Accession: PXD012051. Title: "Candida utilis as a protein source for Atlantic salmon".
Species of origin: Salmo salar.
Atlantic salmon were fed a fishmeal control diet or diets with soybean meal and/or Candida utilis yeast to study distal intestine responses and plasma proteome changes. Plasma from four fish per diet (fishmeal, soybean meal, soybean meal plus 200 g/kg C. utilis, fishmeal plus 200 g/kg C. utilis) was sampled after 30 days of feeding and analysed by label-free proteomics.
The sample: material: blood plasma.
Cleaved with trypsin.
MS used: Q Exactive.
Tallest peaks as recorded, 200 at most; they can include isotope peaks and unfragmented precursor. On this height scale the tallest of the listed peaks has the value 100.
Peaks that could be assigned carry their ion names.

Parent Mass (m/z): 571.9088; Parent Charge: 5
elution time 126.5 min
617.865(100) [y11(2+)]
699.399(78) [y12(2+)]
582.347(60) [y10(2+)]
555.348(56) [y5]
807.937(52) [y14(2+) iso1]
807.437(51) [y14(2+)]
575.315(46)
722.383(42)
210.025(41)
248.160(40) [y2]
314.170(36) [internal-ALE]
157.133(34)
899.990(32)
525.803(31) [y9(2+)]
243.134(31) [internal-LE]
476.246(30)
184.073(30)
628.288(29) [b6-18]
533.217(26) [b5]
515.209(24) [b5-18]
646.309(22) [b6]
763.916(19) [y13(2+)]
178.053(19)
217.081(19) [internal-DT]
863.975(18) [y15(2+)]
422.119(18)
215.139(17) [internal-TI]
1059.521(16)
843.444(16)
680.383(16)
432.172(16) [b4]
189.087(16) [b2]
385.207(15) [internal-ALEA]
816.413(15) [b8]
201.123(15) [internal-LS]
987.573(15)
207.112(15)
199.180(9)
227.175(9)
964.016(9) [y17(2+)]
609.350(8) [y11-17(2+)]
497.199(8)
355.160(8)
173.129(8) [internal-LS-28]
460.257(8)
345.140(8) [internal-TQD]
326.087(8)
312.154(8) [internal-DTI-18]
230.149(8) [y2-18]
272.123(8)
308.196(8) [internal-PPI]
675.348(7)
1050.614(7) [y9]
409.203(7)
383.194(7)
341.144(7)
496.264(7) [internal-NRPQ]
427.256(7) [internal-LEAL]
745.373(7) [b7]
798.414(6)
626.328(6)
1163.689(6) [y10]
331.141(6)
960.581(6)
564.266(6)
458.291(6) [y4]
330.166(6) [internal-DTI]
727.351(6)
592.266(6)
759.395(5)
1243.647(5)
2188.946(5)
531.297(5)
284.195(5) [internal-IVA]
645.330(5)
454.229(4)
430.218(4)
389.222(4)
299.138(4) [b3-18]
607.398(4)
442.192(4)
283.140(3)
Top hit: STQDTIVALEALSEYALNRPQPPITK (99%)
Modifications: none | Molecular formula: C126H207N33O42 | Error: -0.0 ppm | Bond coverage: 17 of 25 | Source protein: Complement C4 (LOC106573398, A0ABM3EVL7) | Precursor neutral mass: 2854.508 Da | Order taken from the database: S1-T2, Q3-D4, E10-A11, N18-Q21, P23-I24, T25-K26